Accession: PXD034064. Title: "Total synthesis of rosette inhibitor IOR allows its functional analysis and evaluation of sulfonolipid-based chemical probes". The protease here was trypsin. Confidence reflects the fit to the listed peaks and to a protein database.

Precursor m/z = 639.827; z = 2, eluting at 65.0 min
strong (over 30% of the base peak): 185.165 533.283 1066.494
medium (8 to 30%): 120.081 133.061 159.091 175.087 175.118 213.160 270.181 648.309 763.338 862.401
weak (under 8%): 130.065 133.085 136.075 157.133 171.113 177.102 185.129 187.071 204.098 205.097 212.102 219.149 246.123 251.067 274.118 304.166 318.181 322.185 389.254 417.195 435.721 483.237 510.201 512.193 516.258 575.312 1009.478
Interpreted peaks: 175.118 y1+ +R, 322.185 y2+ +F, 533.283 y4+ +PN, 648.309 y5+ +D, 763.338 y6+ +D, 862.401 y7+ +V, 1009.478 y8+ +F, 1066.494 y9+ +G, 213.160 b2+ +VI, 270.181 b3+ +G, 516.258 y4-NH3+, 185.165 a2+, 171.113 internal IG, 177.102 internal GF-CO, 205.097 internal GF, 212.102 internal PN, 304.166 internal GFV, 318.181 internal IGF, 120.081 immonium F
Possible identities:
1. VIGFVDDPNFR, 99%
Calculated mass: 1277.6404 Da
Cleavages seen: 8 of 10
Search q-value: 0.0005
Source protein: Peptidase M14 (GCM10007049_30130, A0A918Q5L1)
Protein positions: 818-828
Residues whose order the peaks leave open: V1-I2, P8-N9